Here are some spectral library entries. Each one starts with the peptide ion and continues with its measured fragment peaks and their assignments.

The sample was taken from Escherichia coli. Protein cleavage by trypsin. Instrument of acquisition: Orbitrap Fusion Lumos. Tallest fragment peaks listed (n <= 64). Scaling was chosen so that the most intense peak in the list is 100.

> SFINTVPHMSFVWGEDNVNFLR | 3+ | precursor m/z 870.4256
(159.0918 45) immonium W
(175.1190 19) y1
(178.2875 13)
(198.0876 5) NT-H2O internal
(207.1130 100) a2
(207.1179 12)
(207.1217 6)
(207.1247 10) PH-CO internal
(213.0871 5)
(216.0980 9) NT internal
(228.1345 8) IN internal
(235.1079 40) b2
(235.1189 40) PH internal
(288.2031 8) y2
(311.1715 7) INT-H2O internal
(329.1824 7) INT internal
(331.2345 9)
(348.1920 7) b3
(366.1600 11) PHM internal
(435.1808 5)
(435.2717 11) y3
(453.1915 9) PHMS internal
(516.2966 13)
(517.2980 16)
(541.2984 16)
(545.2724 6) b5-H2O
(549.3150 30) y4
(555.3141 8)
(572.2651 8)
(582.2494 11)
(600.2598 15) PHMSF internal
(626.3514 6)
(626.3877 7)
(630.3824 10)
(648.3825 12) y5
(654.3829 15)
(671.3333 8)
(699.3290 25) PHMSFV internal
(701.4193 9)
(725.4204 8)
(762.4266 39) y6
(862.4446 10)
(877.4520 30) y7
(885.4088 7)
(942.4294 5)
(965.9570 5) y16-NH3^2
(974.4614 12) y16^2
(974.9637 17) y16^2+i
(1006.4956 21) y8
(1046.4930 7) y9-NH3
(1063.5172 87) y9
(1063.5802 7)
(1225.6151 9)
(1233.6464 20)
(1249.5969 53) y10
(1261.6007 6) b11
(1262.6067 7) b11+i
(1348.6630 14) y11
(1360.6700 10) b12
(1495.7311 8) y12
(1582.7625 15) y13
(1583.7677 16) y13+i
(1713.8064 12) y14
(1947.9141 10) y16
Confidence: 99%

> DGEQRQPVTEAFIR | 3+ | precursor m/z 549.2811
(136.0758 6)
(157.1336 6)
(166.1227 24)
(169.1336 11)
(173.0557 7) b2
(175.1190 14) y1
(178.2862 15)
(183.1493 6)
(185.1285 14)
(187.1080 5)
(194.6245 8)
(237.1235 100)
(242.1500 9)
(246.1813 6)
(265.1185 47)
(296.2335 31)
(302.1461 6)
(314.1712 17)
(324.2285 9)
(357.6623 12) b6^2
(364.1870 10)
(376.1827 5)
(390.1332 7)
(393.6966 16)
(404.2256 10)
(406.1887 8) b7^2
(413.2398 9)
(431.2362 7)
(435.2718 7) y3
(436.2559 10)
(441.7257 5)
(452.2874 7)
(489.2015 7)
(502.2737 16)
(504.2672 8)
(506.3088 21) y4
(510.7216 7)
(517.3097 8)
(521.3448 4)
(531.3038 4)
(573.3107 34)
(586.2579 9) b5
(588.2698 9)
(608.8439 4) y10^2
(635.3071 23)
(635.3516 15) y5
(646.3521 16)
(672.8730 9) y11^2
(686.3950 37)
(699.4039 5)
(709.2842 7)
(714.3169 35) b6
(717.7971 6)
(734.3758 44)
(736.3992 78) y6
(757.3855 7) y13-NH3^2
(774.4108 50)
(785.4634 13)
(833.4440 68)
(835.4671 5) y7
(855.4935 24)
(887.4951 14)
(914.5058 12) y8-H2O
(932.5208 7) y8
Confidence: 99%

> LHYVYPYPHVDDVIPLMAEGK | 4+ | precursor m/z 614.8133
(159.0916 20)
(166.0608 9)
(175.1189 26)
(178.2867 45)
(183.1491 23) IP-CO internal
(204.1342 17) y2
(211.1440 15) IP internal
(223.1553 18) a2
(234.1234 15)
(235.1187 7) PH internal
(246.1810 14)
(251.1502 78) b2
(286.1397 10)
(288.2028 24)
(312.1550 7)
(315.1662 10) y3-H2O
(333.1766 9) y3
(342.1848 10) PLM internal
(373.1995 40) y7^2
(404.2137 18) y4
(414.2137 42) b3
(435.2714 56)
(486.2539 7)
(502.2134 6)
(513.2822 18) b4
(519.2416 8)
(528.2475 18)
(535.2540 39) y5
(542.2643 12) PLMAE internal
(546.3030 11)
(564.2415 15) PHVDD internal
(564.3148 17)
(585.7891 8) b9^2
(586.3179 8)
(597.2868 7)
(618.3078 8)
(620.5265 7)
(635.3187 7) b10^2
(648.3379 20) y6
(663.3091 7) PHVDDV internal
(676.3453 22) b5
(694.3110 8)
(727.3782 12) y7-H2O
(735.8431 7)
(738.3312 7)
(745.3906 100) y7
(750.3502 39) b12^2
(765.3307 11)
(765.3772 23)
(782.0114 8)
(785.8871 11)
(799.8856 19) b13^2
(824.3569 16)
(827.3691 8)
(923.4248 12)
(928.3943 9)
(936.4607 7) b7
(951.4564 17)
(987.4200 15)
(1086.4894 14)
(1185.5542 8)
(1249.5535 21)
(1320.6251 8)
(1348.6204 13)
Confidence: 99%